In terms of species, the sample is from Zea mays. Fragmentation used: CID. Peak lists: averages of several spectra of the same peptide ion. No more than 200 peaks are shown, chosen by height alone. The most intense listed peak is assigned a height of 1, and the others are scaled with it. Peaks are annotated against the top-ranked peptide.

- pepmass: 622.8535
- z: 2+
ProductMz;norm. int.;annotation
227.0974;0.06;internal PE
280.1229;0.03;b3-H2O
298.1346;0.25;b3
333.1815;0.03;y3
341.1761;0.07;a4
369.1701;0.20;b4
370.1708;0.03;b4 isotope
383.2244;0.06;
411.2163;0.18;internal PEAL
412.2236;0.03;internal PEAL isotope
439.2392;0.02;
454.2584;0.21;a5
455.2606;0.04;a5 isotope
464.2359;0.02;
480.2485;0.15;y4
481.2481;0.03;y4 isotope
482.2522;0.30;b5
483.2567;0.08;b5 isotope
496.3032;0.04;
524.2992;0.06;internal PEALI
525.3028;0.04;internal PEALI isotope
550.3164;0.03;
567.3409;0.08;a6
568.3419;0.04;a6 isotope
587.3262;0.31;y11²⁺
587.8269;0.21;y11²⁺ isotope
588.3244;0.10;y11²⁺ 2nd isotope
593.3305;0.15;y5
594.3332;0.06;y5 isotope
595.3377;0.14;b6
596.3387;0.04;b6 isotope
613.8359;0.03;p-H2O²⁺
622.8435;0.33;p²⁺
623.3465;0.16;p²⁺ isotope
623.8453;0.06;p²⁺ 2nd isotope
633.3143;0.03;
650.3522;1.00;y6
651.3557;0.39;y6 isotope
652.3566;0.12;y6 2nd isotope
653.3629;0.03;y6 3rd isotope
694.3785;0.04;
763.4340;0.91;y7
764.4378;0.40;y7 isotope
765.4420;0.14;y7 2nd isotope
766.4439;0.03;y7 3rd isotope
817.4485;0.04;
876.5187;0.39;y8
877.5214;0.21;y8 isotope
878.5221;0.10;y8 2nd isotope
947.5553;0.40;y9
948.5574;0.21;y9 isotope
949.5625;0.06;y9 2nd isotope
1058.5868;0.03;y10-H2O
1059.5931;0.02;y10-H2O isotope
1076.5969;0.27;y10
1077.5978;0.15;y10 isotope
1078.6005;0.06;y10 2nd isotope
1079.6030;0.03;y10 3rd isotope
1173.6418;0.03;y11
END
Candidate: APEALIGLFTGR
Match confidence: almost certain
Other candidates: none in contention
PTMs: none
Elemental formula: C57H93N15O16
Bonds covered: 9 of 11
Order not fixed by the main ion series: T10-R12